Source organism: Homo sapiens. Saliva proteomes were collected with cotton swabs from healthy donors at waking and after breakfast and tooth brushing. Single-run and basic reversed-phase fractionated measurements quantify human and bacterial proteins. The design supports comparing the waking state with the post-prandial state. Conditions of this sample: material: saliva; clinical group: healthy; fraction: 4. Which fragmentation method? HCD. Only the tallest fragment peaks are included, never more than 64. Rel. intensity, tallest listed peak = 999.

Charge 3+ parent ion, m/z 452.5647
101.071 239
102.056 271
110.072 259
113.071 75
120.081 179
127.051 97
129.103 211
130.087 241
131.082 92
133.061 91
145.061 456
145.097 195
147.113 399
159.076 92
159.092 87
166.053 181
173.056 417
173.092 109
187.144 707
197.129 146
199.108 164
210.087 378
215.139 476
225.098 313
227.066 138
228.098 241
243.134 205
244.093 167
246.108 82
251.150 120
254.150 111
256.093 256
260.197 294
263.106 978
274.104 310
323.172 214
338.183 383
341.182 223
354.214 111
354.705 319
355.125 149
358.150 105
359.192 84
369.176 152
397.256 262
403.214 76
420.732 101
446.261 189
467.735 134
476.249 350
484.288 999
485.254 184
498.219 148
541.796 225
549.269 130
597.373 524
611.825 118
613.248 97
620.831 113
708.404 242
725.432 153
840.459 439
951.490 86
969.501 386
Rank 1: N[Deamidated]GTLEDQLSHLK
Probability: 99%
Mass error: -0.4 ppm; Bonds covered: 11 of 11; Taxon: Homo sapiens; Precursor neutral mass: 1354.672 Da
Fragment matches: {"147.113": "y1+", "260.197": "y2+", "397.256": "y3+", "484.288": "y4+", "597.373": "y5+", "725.432": "y6+", "840.459": "y7+", "420.732": "y7++", "969.501": "y8+", "485.254": "y8++", "541.796": "y9++", "620.831": "y11++", "173.056": "b2+", "274.104": "b3+", "129.103": "y1-H2O+", "130.087": "y1-NH3+", "708.404": "y6-NH3+", "354.214": "y6-H2O++", "354.705": "y6-NH3++", "951.490": "y8-H2O+", "476.249": "y8-H2O++", "611.825": "y11-H2O++", "256.093": "b3-H2O+", "369.176": "b4-H2O+", "498.219": "b5-H2O+", "613.248": "b6-H2O+", "145.061": "a2+", "246.108": "a3+", "131.082": "int GT-CO", "159.076": "int GT", "187.144": "int TL-CO", "197.129": "int TL-H2O", "215.139": "int TL", "225.098": "int SH", "243.134": "int LE", "244.093": "int DQ", "251.150": "int HL", "338.183": "int LSH", "101.071": "immonium Q", "102.056": "immonium E", "110.072": "immonium H"}